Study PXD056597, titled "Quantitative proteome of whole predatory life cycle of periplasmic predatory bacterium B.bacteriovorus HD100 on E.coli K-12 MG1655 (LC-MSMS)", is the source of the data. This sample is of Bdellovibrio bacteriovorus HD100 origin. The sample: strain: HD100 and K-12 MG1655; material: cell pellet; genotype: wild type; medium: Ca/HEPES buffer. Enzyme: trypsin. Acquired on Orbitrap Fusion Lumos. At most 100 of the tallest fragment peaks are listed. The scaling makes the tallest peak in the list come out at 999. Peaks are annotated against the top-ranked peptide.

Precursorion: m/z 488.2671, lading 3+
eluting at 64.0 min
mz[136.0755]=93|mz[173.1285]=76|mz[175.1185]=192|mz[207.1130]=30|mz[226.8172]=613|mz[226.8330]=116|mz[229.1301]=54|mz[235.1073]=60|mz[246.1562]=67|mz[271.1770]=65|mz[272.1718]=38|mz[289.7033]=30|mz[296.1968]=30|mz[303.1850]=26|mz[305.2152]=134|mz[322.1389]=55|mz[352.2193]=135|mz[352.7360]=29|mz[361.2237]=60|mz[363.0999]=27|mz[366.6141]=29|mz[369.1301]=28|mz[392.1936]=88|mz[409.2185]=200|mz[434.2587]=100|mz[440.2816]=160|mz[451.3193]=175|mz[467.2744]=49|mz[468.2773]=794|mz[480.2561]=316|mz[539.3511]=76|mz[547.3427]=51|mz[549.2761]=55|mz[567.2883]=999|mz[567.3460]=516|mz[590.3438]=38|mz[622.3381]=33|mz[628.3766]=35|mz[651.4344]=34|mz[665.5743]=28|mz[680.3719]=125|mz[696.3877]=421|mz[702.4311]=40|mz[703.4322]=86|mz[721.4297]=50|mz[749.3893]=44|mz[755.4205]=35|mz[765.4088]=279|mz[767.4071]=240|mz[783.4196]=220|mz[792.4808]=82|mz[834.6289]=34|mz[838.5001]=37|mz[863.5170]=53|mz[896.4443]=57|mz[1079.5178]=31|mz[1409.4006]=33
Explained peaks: [(175.1185, "y1"), (246.1562, "y2"), (409.2185, "y3"), (480.2561, "y4"), (567.2883, "y5"), (680.3719, "y6"), (767.4071, "y7"), (896.4443, "y8"), (468.2773, "b1"), (567.3460, "b2"), (696.3877, "b3"), (783.4196, "b4"), (229.1301, "y2-NH3"), (392.1936, "y3-NH3"), (549.2761, "y5-H2O"), (749.3893, "y7-H2O"), (765.4088, "b4-H2O"), (440.2816, "a1"), (539.3511, "a2"), (755.4205, "a4"), (207.1130, "AY-CO internal"), (235.1073, "AY internal"), (322.1389, "SAY internal"), (136.0755, "immonium Y"), (305.2152, "cleaved tag")]
Call: (tmtpro)-YVESLSAYAR
Confidence: firm
Modified residues: a TMTpro tag on the N-terminus
Precursor mass error: +0.4 ppm
Explained intensity: 70%
Backbone bonds with an ion: 9 of 9
Measured neutral mass: 1461.779 Da
Order not fixed by the main ion series: none